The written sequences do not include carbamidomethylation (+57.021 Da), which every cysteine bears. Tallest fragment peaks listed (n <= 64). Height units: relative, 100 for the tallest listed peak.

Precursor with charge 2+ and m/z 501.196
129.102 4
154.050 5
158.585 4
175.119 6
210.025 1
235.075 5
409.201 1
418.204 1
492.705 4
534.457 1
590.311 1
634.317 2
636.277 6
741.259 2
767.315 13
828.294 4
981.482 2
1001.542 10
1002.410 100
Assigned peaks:
175.119 y(1)
418.204 y(4)
636.277 y(6)
767.315 y(7)
235.075 b(2)
ID: SM(+15.99)MSMGADR
Assignment confidence: 99%
PTMs: oxidation on M2
Matched intensity: 18%
Bonds covered: 4 of 8
From protein: Protein SON (SON, P18583)
Species: Homo sapiens
Neutral mass: 1000.377 Da

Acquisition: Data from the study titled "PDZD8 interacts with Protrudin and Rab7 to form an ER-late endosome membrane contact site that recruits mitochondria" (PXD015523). Biological source: Homo sapiens. Experimental condition: strain: HCT116; material: cells; treatment: DSP crosslinking; extract: immunoprecipitation, on-bead tryptic digest. The peptides result from digestion with trypsin. Tandem mass spectra were obtained on Q Exactive Plus. Note that fragments of known charge are reported as if singly charged.